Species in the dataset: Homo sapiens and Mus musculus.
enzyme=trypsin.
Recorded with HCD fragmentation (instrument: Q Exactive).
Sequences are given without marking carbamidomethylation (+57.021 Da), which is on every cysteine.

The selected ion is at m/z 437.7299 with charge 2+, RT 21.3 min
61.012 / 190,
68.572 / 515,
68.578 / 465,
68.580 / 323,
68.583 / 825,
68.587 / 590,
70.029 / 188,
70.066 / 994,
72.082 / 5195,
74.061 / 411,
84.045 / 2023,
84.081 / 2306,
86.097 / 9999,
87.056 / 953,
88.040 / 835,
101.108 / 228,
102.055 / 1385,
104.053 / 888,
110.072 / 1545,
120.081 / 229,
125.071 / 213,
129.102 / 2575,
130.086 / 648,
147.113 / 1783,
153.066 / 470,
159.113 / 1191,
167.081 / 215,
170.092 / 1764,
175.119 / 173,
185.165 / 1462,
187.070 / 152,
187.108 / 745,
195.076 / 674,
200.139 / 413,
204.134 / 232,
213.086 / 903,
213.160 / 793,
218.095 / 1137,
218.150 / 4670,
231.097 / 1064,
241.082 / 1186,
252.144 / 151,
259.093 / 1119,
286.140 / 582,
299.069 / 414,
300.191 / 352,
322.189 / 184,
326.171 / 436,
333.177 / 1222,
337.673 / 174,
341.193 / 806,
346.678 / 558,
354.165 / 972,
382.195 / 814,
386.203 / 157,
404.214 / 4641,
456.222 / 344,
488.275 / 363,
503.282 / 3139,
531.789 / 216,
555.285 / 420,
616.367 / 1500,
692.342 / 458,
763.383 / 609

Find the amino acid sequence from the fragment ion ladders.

Precursor neutral mass is 873.445 Da (m/z 437.7299, charge state 2+).

y ladder as read from the C-terminus, with water plus a proton (19.018) as the base:
y1 147.113: +128.095 = K
y2 218.150: +71.037 = A
y3 333.177: +115.027 = D
y4 404.214: +71.037 = A
y5 503.282: +99.068 = V
y6 616.367: +113.085 = L/I
Subtracting the last y ion from MH+: 258.09 = possibly E + E

Putting the steps together: {258.09}LVADAK. This is not a full sequence. Any L could be I.

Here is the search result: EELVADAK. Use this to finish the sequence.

EE weighs 258.085, for the gap of 258.09.
The whole peptide comes to 873.444 Da, against 873.445 measured.

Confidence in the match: confident
Labelled peaks: 86.097 immonium L/I | 72.082 immonium V | 218.150 y2 | 404.214 y4 | 503.282 y5 | 129.102 y1-H2O | 84.081 immonium K-NH3 | 84.045 immonium E-H2O | 147.113 y1 | 616.367 y6 | 185.165 int LV-CO | 102.055 a1 | 333.177 y3 | 241.082 b2-H2O | 259.093 b2 | 231.097 a2 | 354.165 b3-H2O | 88.040 immonium D | 213.160 int LV | 130.086 y1-NH3 | 286.140 int VAD | 200.139 y2-H2O | 101.108 immonium K | 386.203 y4-H2O | 187.070 int AD | 252.144 y5 2+